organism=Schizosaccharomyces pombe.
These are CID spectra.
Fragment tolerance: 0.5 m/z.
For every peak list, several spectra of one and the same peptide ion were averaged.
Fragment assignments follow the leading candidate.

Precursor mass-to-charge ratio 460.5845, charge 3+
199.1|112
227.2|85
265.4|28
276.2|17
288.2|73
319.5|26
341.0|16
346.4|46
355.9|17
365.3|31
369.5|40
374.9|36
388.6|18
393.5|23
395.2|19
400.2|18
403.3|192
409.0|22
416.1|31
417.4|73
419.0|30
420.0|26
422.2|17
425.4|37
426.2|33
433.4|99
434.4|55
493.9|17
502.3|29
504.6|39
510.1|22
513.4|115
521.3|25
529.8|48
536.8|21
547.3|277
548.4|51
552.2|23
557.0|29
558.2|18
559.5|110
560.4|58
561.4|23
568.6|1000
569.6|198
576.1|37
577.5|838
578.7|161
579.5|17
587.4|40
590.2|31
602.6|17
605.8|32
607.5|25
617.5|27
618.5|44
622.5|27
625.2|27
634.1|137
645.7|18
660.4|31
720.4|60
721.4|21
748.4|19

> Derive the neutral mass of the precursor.
In daltons, 1378.732, from (m/z − 1.00728) × 3.

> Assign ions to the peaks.
mz,ion
433.4,y4
547.3,y5
660.4,y6
513.4,y9++
577.5,y10++
634.1,y11++
227.2,b2
607.5,b5
720.4,b6
568.6,y10-H2O++
548.4,y5 iso1
721.4,b6 iso1

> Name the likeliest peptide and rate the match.
LIQDHLINSNGR (prob. 0.99)

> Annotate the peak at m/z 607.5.
The signal at m/z 607.5 corresponds to b5, namely the first 5 residues (LIQDH), charge 1+.

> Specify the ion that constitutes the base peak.
Ion y10-H2O++ is the peak at m/z 568.6: the last 10 residues (QDHLINSNGR), charge 2+ after loss of water.

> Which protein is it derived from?
Uncharacterized protein C725.03 (SPBC725.03, O94322), residues 138 to 149.